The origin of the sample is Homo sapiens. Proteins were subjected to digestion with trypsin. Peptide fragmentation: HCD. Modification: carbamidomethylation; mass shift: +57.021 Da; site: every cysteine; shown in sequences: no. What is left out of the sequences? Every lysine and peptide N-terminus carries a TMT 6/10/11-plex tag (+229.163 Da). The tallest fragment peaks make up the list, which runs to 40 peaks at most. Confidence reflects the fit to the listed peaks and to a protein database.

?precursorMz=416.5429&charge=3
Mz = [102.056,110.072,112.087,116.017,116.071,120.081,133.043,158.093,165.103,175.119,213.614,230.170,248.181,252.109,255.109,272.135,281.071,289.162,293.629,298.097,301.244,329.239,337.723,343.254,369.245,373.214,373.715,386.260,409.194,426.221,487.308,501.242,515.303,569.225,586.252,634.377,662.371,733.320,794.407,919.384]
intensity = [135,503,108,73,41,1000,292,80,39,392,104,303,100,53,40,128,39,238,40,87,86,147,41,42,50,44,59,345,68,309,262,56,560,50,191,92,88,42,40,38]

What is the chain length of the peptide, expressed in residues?
8 residues.

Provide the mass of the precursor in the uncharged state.
It comes to 1246.607 Da, via (m/z − 1.00728) × 3.

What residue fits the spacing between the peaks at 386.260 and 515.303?
Observed difference: 129.043. Matching residue: glutamate (E). Residue mass: 129.043.

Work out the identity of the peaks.
175.119 (y1 +R); 289.162 (y2 +N); 426.221 (y3 +H); 213.614 (y3++); 586.252 (y4 +C); 293.629 (y4++); 733.320 (y5 +F); 919.384 (y7 +GE); 329.239 (b1 +V); 386.260 (b2 +G); 515.303 (b3 +E); 662.371 (b4 +F); 158.093 (y1-NH3); 272.135 (y2-NH3); 409.194 (y3-NH3); 569.225 (y4-NH3); 301.244 (a1); 487.308 (a3); 634.377 (a4); 252.109 (HN internal); 298.097 (CH internal); 102.056 (E immonium); 110.072 (H immonium); 112.087 (R-NH3 immonium); 120.081 (F immonium); 133.043 (C(cam) immonium); 230.170 (cleaved tag)

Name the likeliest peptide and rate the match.
VGEFCHNR (near certain)

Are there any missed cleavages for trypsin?
Count: 0.

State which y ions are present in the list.
y1, y2, y3, y4, y5 and y7.

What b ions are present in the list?
b1, b2, b3 and b4.

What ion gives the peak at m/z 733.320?
The peak at m/z 733.320 belongs to y5, i.e. the last 5 residues (FCHNR), charge 1+.